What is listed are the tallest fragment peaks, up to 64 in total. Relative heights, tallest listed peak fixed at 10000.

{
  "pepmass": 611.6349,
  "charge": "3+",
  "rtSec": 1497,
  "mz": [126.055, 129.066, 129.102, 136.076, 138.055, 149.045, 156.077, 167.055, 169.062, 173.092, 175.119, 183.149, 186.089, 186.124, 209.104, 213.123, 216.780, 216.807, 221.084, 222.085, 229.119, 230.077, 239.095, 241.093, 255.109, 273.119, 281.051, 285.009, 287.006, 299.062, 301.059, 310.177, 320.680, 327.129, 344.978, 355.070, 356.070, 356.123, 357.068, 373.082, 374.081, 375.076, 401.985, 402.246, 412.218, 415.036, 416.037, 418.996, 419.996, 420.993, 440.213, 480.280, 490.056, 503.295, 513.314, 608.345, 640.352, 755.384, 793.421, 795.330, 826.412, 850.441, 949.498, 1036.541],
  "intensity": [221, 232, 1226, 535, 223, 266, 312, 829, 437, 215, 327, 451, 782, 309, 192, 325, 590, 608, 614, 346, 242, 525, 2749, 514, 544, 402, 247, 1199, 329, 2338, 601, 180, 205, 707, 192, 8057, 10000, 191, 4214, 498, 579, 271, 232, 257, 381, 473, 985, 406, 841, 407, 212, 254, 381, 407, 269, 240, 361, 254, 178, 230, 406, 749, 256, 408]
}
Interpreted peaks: 175.12 (y(1)) | 230.08 (b(3)) | 320.68 (y(5)(2+)) | 402.25 (y(3)) | 503.30 (y(4)) | 640.35 (y(5)) | 755.38 (y(6)) | 795.33 (b(8)) | 826.41 (y(7))
Sequences that fit:
1. GDGEAHVEIVADHTVQR - 0.90
PTMs: none
Molecular formula: C76H121N25O28
Bonds covered: 8 of 16

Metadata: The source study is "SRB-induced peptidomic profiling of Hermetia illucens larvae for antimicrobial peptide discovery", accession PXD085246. The sample under study is from Hermetia illucens. There was no protease digestion in this experiment. Acquisition: HCD on Q Exactive HF-X.